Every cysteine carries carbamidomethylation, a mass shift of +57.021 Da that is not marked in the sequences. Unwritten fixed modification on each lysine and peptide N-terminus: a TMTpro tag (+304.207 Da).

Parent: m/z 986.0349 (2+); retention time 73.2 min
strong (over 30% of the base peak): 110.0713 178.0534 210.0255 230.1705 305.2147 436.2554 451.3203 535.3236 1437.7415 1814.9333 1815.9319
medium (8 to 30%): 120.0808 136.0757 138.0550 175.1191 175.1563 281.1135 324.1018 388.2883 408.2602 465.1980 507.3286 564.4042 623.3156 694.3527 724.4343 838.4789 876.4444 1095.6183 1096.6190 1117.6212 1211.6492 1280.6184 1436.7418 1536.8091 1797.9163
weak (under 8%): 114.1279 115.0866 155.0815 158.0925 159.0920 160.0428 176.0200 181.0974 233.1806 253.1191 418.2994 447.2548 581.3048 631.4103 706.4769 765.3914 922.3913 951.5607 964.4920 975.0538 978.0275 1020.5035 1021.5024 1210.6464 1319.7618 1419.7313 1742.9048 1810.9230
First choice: MVPEDGSLNCLK
ID confidence: near certain, 99%
Could also be: none in contention
Precursor error: +4.6 ppm
Cleavage: one end was not made by the enzyme
Assignments: intact tag (305.2147), a1 (408.2602), b1 (436.2554), y1 (451.3203), a2 (507.3286), b2 (535.3236), y2 (564.4042), y3 (724.4343), y4 (838.4789), b5 (876.4444), y5 (951.5607), b7 (1020.5035), b7 isotope (1021.5024), y7 (1095.6183), y7 isotope (1096.6190), y8 (1210.6464), y10 (1436.7418)

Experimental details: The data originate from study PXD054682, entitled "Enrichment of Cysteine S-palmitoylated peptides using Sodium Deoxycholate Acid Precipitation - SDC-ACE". Species in the dataset: Acyrthosiphon pisum and Mus musculus. The study introduces SDC-ACE, an enrichment method for S-palmitoylated peptides based on their co-precipitation with sodium deoxycholate under acidic conditions. It is applied to mouse brain, to six mouse tissues compared by TMTpro labelling, and to brains of diabetic db/db mice versus wild type. Conditions of this sample: material: tissue membrane protein fraction (pooled TMT mix of six tissues); tmt channels: kidney, heart, brain, liver, brown adipose tissue, white adipose tissue (2 replicates each), tissue mixture; extract: SDC-ACE enriched de-palmitoylated peptides; method: TMTpro labelling, high pH RP fractionation, Orbitrap Exploris 480, HCD; fraction: high pH fraction 05. Digestion: trypsin. Fragmentation = HCD.